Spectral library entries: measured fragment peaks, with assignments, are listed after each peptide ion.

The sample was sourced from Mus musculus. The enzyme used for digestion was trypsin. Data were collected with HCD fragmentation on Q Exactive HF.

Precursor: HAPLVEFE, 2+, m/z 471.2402
120.081 | 100 "immonium F"
136.076 | 46
148.061 | 23 "y1"
209.104 | 21 "b2"
129.102 | 20
295.128 | 15 "y2"
207.113 | 14
237.123 | 13
211.144 | 13
175.119 | 13
185.165 | 13
183.149 | 12
133.061 | 12
647.353 | 11 "b6"
130.050 | 10 "y1-H2O"
439.256 | 10 "internal PLVE"
518.310 | 9 "b5"
143.118 | 9
419.239 | 9 "b4"
201.124 | 9
617.377 | 9
199.180 | 9
166.086 | 8
645.373 | 8
229.118 | 8
235.108 | 7
215.139 | 7
727.437 | 7
265.118 | 7
319.139 | 7
701.397 | 7
228.134 | 6
171.113 | 6
310.213 | 6 "internal PLV"
221.129 | 6
147.113 | 6
181.110 | 6 "a2"
231.113 | 6
433.221 | 5
546.305 | 5
821.407 | 5
187.108 | 5
243.134 | 5
159.113 | 5
249.122 | 5
614.347 | 5
724.356 | 5
296.124 | 5
150.058 | 5
130.086 | 5
173.129 | 5
227.175 | 4
183.113 | 4
200.139 | 4
213.160 | 4
372.224 | 4
156.076 | 4
246.145 | 4
176.107 | 4
253.117 | 4
277.117 | 4 "y2-H2O"
219.113 | 4
588.309 | 3
780.435 | 3
Assignment confidence: very likely, 95%

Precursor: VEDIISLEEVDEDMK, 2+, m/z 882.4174
344.145 | 100 "b3"
201.123 | 64 "a2"
229.118 | 58 "b2"
136.076 | 38
120.081 | 33
129.102 | 31 "y1-H2O"
1194.517 | 31 "y10"
429.235 | 31 "a4"
183.149 | 29
342.203 | 29 "internal DII"
284.124 | 28
175.119 | 27
1024.450 | 26
833.384 | 21
457.228 | 21 "b4"
1126.569 | 19
242.150 | 19
211.144 | 18
278.153 | 16 "y2"
358.161 | 16 "internal EDI"
155.081 | 16
751.389 | 16
245.077 | 16
147.113 | 16 "y1"
1095.486 | 15
1311.568 | 15
1307.614 | 15 "y11"
637.249 | 14 "y5"
1049.537 | 14
199.181 | 14
522.219 | 13 "y4"
994.411 | 13 "y8"
726.871 | 13
183.113 | 12
460.261 | 12
524.249 | 12
746.411 | 11
312.156 | 11 "internal SLE-H2O"
845.472 | 11
468.206 | 10
330.165 | 10 "internal SLE"
920.454 | 10
306.144 | 10
261.160 | 10
700.364 | 9
393.178 | 9 "y3"
581.283 | 9
213.159 | 9
197.128 | 9
227.175 | 9
359.170 | 9
233.164 | 9
389.218 | 9
1308.600 | 9
130.086 | 9 "y1-NH3"
736.316 | 9 "y6"
865.363 | 8 "y7"
496.255 | 8
361.223 | 8
700.028 | 8
1107.491 | 8 "y9"
919.450 | 8
526.251 | 8
230.117 | 8
Assignment confidence: near certain, 99%

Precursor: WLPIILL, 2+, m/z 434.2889
210.950 | 100
211.145 | 95
183.149 | 84
324.228 | 68 "internal LPI"
132.102 | 47 "y1"
272.177 | 38 "a2"
300.171 | 35 "b2"
133.086 | 30
120.081 | 28
208.953 | 28
379.034 | 24
397.222 | 23 "b3"
149.023 | 22
510.309 | 21 "b4"
212.948 | 20
255.149 | 19
Assignment confidence: very likely, 95%

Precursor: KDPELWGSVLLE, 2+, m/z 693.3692
120.081 | 100
201.124 | 49
261.145 | 49 "y2"
136.076 | 42
129.102 | 42
159.092 | 38 "immonium W"
148.061 | 36 "y1"
173.129 | 34
183.149 | 32
199.181 | 29
279.170 | 28
227.175 | 25
1012.509 | 25 "b9"
157.134 | 23
211.144 | 21
215.139 | 20
249.123 | 20
1125.594 | 19 "b10"
214.118 | 19
221.128 | 19
185.129 | 18
227.103 | 18 "b2-NH3"
327.203 | 17
244.129 | 17 "b2"
166.086 | 16
357.215 | 16 "internal GSVL"
201.087 | 15
130.050 | 15 "y1-H2O"
242.150 | 15
147.113 | 15
177.102 | 14
175.119 | 14
340.187 | 14 "internal PEL"
583.306 | 13 "b5"
314.171 | 13
226.119 | 13 "b2-H2O"
397.246 | 12
235.107 | 12
314.208 | 12
185.165 | 11
415.255 | 11
376.225 | 11
895.432 | 11 "b8-H2O"
130.087 | 11
848.380 | 10
197.129 | 10
130.065 | 9
913.434 | 9 "b8"
260.198 | 9
263.103 | 8
994.505 | 8 "b9-H2O"
187.108 | 8
213.160 | 8
229.118 | 8
216.098 | 8
205.097 | 8
769.391 | 8 "b6"
455.215 | 8 "internal DPEL"
344.197 | 8
187.144 | 7
1011.433 | 7
200.140 | 7
284.160 | 7
133.061 | 7
Assignment confidence: near certain, 99%